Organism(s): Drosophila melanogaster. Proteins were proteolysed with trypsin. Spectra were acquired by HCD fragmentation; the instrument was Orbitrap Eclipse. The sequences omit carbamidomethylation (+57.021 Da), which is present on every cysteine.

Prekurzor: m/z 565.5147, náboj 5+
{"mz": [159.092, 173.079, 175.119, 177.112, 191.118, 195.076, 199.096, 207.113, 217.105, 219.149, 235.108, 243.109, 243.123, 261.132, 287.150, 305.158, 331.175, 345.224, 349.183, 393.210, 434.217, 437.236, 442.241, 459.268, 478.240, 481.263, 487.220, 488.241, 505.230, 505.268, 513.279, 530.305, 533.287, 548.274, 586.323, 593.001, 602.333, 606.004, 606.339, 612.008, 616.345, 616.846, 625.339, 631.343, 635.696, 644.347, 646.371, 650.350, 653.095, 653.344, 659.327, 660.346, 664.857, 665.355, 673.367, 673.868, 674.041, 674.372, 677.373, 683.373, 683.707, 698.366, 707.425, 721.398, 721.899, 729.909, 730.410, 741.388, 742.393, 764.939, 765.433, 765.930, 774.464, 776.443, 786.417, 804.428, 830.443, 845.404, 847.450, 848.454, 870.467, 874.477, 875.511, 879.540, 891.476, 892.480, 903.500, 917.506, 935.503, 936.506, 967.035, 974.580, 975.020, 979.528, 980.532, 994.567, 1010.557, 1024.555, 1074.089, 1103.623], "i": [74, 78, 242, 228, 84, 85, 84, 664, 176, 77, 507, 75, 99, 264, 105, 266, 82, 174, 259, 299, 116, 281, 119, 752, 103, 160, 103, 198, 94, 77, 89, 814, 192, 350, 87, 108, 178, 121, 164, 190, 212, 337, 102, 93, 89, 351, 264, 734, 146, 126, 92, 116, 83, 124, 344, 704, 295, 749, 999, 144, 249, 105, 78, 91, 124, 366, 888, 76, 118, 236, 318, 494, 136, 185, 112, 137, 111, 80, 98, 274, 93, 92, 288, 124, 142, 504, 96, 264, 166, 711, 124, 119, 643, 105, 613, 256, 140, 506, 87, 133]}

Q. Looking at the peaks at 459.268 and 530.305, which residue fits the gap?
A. Delta = 71.037; match: alanine (A) (residue mass 71.037).

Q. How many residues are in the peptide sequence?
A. 25 residues in total.

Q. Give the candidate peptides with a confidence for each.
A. DPLKRAVVDQRLHFESGVVFANGIR
Confidence: 0.99

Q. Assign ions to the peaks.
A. 175.119 is y1 | 195.076 is b2-H2O | 243.109 is internal-ANG | 345.224 is y3 | 437.236 is b4-NH3 | 442.241 is y4-NH3 | 459.268 is y4 | 513.279 is y5-NH3 | 530.305 is y5 | 602.333 is b15+++ | 631.343 is b16+++ | 650.350 is b17+++ | 660.346 is y6-NH3 | 677.373 is y6 | 683.373 is b18+++ | 683.707 is b18+++ isotope | 764.939 is b13++ | 776.443 is y7 | 875.511 is y8 | 879.540 is b8 | 903.500 is y24+++ | 975.020 is b17++ | 994.567 is b9 | 1024.555 is b18++ | 1074.089 is b19++
Apparently also in the isolation window: YALNGAEVTKIVMQR [z=3] - 235.108 is b2 | 434.217 is y3 | 533.287 is y4 | 646.371 is y5 | 774.464 is y6 | 974.580 is y8 | 1103.623 is y9